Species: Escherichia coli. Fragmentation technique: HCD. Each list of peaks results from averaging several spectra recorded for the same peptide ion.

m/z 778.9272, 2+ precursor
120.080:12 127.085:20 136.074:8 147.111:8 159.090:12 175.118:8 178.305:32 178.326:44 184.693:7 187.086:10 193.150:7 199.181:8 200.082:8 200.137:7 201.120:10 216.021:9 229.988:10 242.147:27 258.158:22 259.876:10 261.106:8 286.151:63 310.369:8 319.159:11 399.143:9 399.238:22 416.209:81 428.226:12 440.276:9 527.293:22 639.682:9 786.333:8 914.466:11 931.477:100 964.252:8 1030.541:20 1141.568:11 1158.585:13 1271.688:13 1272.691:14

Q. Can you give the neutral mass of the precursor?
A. The value is 1555.840 Da, the product of (m/z − 1.00728) and 2.

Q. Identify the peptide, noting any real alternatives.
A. VWLQVPFSALPGDK
Posterior probability: 99%

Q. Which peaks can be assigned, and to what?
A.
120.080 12 imm F
127.085 20 ?
136.074 8 ?
147.111 8 y1
159.090 12 imm W
175.118 8 ?
178.305 32 ?
178.326 44 ?
184.693 7 ?
187.086 10 ?
193.150 7 ?
199.181 8 ?
200.082 8 ?
200.137 7 ?
201.120 10 ?
216.021 9 ?
229.988 10 ?
242.147 27 int LQ
258.158 22 a2
259.876 10 ?
261.106 8 ?
286.151 63 b2
310.369 8 ?
319.159 11 y3
399.143 9 ?
399.238 22 b3
416.209 81 y4
428.226 12 int WLQ
440.276 9 ?
527.293 22 b4
639.682 9 ?
786.333 8 ?
914.466 11 y9-NH3
931.477 100 y9
964.252 8 ?
1030.541 20 y10
1141.568 11 y11-NH3
1158.585 13 y11
1271.688 13 y12
1272.691 14 y12 isotope

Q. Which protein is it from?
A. Glycine betaine/proline betaine-binding periplasmic protein (proX, P0AFM2), residues 225 to 238.

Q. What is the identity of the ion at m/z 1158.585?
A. You are looking at y11 at m/z 1158.585, which corresponds to the last 11 residues (QVPFSALPGDK), charge 1+.

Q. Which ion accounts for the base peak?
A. mz=931.477; ion=y9; description=the last 9 residues (PFSALPGDK), charge 1+

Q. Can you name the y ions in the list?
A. y1, y3, y4, y9, y10, y11 and y12.